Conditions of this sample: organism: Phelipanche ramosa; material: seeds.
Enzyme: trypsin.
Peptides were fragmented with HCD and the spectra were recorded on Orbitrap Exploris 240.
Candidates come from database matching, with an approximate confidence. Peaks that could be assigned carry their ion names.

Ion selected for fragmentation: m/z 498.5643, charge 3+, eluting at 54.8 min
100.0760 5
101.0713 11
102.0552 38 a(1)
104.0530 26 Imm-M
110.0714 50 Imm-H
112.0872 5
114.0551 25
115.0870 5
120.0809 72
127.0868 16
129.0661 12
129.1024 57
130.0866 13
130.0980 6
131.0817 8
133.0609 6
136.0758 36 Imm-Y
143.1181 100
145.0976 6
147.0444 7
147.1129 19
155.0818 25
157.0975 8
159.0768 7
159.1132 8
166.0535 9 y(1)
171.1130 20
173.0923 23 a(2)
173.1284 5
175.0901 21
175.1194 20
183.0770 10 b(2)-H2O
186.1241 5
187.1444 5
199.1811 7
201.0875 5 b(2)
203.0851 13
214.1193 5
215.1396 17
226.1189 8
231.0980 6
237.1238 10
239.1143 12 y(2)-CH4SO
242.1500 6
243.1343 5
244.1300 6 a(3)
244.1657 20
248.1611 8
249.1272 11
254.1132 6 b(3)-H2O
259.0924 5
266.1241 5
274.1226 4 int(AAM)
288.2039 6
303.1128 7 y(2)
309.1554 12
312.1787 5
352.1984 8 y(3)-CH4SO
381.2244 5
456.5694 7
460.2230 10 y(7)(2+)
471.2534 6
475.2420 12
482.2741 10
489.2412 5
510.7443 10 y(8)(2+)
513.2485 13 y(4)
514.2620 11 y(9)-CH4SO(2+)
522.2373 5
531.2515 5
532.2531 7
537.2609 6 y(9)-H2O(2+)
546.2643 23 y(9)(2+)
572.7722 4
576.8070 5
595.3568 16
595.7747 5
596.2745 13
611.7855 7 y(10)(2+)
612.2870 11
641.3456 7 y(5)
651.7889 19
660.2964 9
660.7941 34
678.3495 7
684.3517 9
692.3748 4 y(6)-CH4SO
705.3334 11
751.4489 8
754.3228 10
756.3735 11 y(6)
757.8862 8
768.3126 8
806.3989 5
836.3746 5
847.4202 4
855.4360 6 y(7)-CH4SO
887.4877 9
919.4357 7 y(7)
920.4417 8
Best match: EAAMATYDKPIHM(ox) 0.99
Modified residues: oxidation on M13
Formula: C64H100N16O21S2
Matched intensity: 28%
Stretches of unproven order: E1-A2, P10-I11